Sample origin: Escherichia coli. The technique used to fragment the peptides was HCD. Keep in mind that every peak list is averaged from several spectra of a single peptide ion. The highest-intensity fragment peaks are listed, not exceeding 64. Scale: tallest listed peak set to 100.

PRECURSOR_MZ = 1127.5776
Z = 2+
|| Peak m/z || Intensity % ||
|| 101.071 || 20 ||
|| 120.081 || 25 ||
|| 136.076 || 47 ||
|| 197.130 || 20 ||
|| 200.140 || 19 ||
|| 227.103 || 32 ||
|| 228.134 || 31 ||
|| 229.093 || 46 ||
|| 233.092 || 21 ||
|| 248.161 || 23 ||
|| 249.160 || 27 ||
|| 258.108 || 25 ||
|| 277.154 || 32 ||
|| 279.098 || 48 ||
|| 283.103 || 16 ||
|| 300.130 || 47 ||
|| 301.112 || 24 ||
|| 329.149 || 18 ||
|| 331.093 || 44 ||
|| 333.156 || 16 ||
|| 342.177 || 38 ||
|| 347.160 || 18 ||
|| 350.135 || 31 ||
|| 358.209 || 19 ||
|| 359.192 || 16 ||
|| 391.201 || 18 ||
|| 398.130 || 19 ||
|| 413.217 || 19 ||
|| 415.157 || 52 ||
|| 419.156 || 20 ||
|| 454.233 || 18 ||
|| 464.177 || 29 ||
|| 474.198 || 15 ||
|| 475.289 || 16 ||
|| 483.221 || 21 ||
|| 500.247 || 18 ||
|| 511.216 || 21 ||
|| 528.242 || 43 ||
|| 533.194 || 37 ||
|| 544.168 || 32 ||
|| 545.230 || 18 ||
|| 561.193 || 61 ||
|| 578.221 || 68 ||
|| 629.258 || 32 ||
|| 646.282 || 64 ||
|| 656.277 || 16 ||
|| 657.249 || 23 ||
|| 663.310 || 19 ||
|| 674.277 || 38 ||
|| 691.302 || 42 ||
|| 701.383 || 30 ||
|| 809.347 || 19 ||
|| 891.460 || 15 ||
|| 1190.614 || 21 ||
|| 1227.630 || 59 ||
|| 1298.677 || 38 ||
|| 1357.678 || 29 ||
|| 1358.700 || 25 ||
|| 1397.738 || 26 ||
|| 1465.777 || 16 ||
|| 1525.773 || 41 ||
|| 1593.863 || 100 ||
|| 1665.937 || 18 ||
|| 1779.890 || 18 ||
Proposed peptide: FGQGEAAPVVAPAPAPAPEVQTK with a sodium ion in place of a proton (+21.982 Da); the site is not settled
Probability: 90%
Runners-up: none found
Protein's organism: Escherichia coli
Ions assigned: 891.460 [y8] | 1227.630 [y12] | 1298.677 [y13] | 1397.738 [y14] | 1593.863 [y16] | 333.156 [b3] | 101.071 [immonium Q] | 120.081 [immonium F]